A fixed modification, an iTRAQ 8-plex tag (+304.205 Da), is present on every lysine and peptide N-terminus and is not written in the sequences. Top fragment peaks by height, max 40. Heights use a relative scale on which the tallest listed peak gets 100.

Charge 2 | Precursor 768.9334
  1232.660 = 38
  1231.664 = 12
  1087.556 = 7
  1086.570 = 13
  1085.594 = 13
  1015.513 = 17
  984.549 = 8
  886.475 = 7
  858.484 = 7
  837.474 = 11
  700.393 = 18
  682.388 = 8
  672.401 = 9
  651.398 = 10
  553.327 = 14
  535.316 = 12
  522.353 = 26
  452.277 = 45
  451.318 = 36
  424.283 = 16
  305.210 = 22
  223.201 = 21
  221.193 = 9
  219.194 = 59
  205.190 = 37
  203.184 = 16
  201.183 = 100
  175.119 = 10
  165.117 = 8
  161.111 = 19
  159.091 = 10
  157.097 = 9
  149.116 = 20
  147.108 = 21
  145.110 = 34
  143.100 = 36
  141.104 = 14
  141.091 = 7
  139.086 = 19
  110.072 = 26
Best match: FTFWEAK (confidence 99%)
Elemental formula: C61[13C]14H109N15[15N]2O17; Matched intensity: 37%; Bonds covered: 6 of 6; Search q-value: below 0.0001; Protein: Brevican (A0A3Q1FNC1); Taxon: Acanthochromis polyacanthus
Peak labels: y1 at 451.318, y2 at 522.353, y3 at 651.398, y4 at 837.474, y5 at 984.549, y6 at 1085.594, b1 at 452.277, b2 at 553.327, b3 at 700.393, b4 at 886.475, b5 at 1015.513, b6 at 1086.570, b2-H2O at 535.316, b3-H2O at 682.388, a1 at 424.283, a3 at 672.401, a4 at 858.484, imm W at 159.091, whole tag at 305.210

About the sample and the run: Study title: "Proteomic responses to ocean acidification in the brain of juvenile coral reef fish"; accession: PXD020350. The sample material stems from Acanthochromis polyacanthus. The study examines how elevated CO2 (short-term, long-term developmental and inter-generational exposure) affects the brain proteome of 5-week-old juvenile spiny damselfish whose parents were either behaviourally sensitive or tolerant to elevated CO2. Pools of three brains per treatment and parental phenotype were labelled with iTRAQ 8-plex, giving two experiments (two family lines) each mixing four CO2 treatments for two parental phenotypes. Sample conditions: material: whole brain; time: juvenile, 5 weeks old; extract: protein, tryptic peptides, SCX fractionated; mixed channels: control and elevated CO2 (short-term, long-term, inter-generational) for sensitive and tolerant parental phenotypes. Digestion of the proteins employed trypsin. Acquisition instrument: Q Exactive HF.